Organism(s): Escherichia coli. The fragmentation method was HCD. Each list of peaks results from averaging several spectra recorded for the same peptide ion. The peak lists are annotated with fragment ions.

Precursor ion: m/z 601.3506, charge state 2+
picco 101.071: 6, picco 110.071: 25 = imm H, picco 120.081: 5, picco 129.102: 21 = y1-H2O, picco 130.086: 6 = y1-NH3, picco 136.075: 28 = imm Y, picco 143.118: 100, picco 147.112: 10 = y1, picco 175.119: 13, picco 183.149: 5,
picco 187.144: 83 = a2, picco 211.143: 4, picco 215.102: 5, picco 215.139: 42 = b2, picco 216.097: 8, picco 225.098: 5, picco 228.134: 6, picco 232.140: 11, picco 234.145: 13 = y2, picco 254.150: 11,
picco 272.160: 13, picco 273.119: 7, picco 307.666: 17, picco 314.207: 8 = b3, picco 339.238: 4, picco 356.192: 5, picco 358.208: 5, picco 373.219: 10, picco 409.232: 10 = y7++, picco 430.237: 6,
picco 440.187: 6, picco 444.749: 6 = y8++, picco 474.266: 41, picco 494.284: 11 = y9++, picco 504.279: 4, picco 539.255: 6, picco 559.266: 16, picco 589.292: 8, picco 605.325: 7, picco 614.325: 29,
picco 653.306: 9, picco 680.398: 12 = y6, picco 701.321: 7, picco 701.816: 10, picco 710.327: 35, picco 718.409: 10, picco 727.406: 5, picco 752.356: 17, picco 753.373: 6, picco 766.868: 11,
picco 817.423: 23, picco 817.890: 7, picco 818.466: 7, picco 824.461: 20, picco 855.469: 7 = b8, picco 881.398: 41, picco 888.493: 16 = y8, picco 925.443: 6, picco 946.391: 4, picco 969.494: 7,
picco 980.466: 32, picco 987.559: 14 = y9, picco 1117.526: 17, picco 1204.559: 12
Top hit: TLVAHGLYLSK - 99%
Monoisotopic mass: 1200.6867 Da
Share of listed intensity explained: 32%
From protein: Putative aminohydrolase SsnA (ssnA, Q46812)
Position in protein: 260-270
Species: Escherichia coli